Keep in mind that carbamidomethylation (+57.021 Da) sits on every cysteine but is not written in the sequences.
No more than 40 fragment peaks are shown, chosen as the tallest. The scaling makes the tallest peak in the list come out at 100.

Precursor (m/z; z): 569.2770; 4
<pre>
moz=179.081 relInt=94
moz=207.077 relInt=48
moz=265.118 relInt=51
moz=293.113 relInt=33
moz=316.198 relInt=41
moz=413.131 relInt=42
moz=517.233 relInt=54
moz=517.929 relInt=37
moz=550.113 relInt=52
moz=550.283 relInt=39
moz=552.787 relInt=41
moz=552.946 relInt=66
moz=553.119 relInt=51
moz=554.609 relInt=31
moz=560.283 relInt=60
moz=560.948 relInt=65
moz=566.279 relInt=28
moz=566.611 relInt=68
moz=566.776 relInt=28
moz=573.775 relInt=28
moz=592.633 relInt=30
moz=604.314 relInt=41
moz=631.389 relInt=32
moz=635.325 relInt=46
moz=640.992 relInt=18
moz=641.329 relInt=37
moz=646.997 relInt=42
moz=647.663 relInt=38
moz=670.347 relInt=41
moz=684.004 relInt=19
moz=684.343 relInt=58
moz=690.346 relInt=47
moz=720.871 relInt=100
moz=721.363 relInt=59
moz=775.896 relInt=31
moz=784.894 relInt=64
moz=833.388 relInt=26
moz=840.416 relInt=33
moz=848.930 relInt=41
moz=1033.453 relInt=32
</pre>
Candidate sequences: {"(carb)-YEELQQTAGRHGDDLRNTK": "good"}
Elemental formula: C93H148N32O35 | Theoretical neutral mass: 2273.0785 Da | Precursor mass error: +0.2 ppm | Bond coverage: 7 of 18 | Organism: Homo sapiens | Measured neutral mass: 2273.079 Da | Order not shown by the fragments: E3-L4, A8-D14, L15-K19
What each peak is:
m/z 631.389: y5
m/z 316.198: y5++
m/z 670.347: y12++
m/z 720.871: y13++
m/z 784.894: y14++
m/z 848.930: y15++
m/z 646.997: y17+++
m/z 207.077: b1
m/z 775.896: y14-H2O++
m/z 840.416: y15-NH3++
m/z 179.081: a1

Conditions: The sample was obtained from Homo sapiens. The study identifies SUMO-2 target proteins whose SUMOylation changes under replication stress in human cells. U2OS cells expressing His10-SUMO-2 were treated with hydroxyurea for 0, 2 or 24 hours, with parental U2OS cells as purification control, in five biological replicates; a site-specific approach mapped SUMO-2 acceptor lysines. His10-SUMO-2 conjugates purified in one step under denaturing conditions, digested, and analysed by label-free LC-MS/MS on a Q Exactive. Recorded for this sample: strain: U2OS; extract: His10-SUMO-2 conjugate purification (denaturing). Digested with trypsin. Fragmentation technique: HCD.